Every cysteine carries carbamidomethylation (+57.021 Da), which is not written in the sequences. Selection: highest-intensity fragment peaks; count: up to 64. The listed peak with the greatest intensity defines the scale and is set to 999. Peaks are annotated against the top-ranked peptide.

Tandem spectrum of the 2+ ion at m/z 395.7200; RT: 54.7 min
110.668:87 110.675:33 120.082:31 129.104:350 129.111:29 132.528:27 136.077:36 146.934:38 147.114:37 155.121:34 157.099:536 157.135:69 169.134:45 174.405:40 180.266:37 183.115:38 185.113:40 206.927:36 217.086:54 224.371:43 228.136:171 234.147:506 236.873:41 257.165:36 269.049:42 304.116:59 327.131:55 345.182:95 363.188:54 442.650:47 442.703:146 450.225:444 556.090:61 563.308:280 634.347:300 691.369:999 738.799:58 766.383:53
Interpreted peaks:
mz,ion
147.114,y1+
234.147,y2+
363.188,y3+
450.225,y4+
563.308,y5+
634.347,y6+
691.369,y7+
157.099,b2+
228.136,b3+
345.182,y3-H2O+
129.104,a2+
217.086,int(SE)
304.116,int(SES)
Assignment: VGALSESK
Posterior probability: 90%
Mods: none
Elemental formula: C33H59N9O13
Calculated mass: 789.4232 Da
Share of listed intensity explained: 76%
Residues whose order the peaks leave open: none

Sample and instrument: The origin of the sample is Homo sapiens. The method of fragmentation was HCD.